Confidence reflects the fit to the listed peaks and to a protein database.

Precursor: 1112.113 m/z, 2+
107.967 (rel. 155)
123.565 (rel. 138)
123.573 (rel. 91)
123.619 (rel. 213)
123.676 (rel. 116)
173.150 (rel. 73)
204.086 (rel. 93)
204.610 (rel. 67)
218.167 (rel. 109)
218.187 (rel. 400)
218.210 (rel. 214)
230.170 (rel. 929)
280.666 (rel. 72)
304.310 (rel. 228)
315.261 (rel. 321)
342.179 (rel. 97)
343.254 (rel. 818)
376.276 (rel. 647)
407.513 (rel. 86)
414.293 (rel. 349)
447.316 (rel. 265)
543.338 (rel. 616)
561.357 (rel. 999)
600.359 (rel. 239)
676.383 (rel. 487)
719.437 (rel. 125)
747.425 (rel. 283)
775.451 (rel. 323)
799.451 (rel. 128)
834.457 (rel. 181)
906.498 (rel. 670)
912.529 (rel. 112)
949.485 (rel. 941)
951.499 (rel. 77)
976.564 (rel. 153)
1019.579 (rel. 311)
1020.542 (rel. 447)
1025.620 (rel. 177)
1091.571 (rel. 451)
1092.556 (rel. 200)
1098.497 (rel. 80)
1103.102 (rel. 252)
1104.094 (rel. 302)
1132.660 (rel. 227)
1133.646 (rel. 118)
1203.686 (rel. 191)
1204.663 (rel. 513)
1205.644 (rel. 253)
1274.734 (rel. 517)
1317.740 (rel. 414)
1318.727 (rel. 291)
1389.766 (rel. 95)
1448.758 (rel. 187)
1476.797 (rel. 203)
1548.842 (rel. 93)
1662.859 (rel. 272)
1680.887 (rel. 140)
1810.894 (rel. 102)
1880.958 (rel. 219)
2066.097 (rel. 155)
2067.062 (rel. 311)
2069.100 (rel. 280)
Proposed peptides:
- [TMT6plex]-IAEGFSDAALIMVDNAK[TMT6plex] - 99%
Modified residues: a TMT 6/10/11-plex tag on the N-terminus and a TMT 6/10/11-plex tag on K17
Calculated mass: 2222.2023 Da
Matched intensity: 66%
Bonds covered: 16 of 16
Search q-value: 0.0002
Protein: ER membrane protein complex subunit 8 (Emc8, Q5FVL2)
Organism: Rattus norvegicus
Order taken from the database: none
Annotation: [(230.170, "whole tag"), (315.261, "a1"), (343.254, "b1"), (376.276, "y1"), (414.293, "b2"), (447.316, "y2"), (543.338, "b3"), (561.357, "y3"), (600.359, "b4"), (676.383, "y4"), (747.425, "b5"), (775.451, "y5"), (834.457, "b6"), (906.498, "y6"), (949.485, "b7"), (1019.579, "y7"), (1091.571, "b9"), (1103.102, "precursor-H2O²⁺"), (1132.660, "y8"), (1203.686, "y9"), (1274.734, "y10"), (1317.740, "b11"), (1389.766, "y11"), (1448.758, "b12"), (1476.797, "y12"), (1662.859, "b14"), (1680.887, "y14"), (1880.958, "y16")]

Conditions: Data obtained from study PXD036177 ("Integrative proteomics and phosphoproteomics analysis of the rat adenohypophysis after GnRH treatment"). Derived from Rattus norvegicus. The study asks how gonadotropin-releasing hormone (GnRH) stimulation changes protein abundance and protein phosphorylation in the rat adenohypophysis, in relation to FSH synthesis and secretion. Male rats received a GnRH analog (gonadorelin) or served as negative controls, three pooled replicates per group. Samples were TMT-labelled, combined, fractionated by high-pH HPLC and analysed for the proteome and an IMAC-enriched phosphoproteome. Experimental condition: material: adenohypophysis; multiplexed conditions: negative control and GnRH (gonadorelin) treated. Protease used: trypsin. Setup: Q Exactive HF, HCD.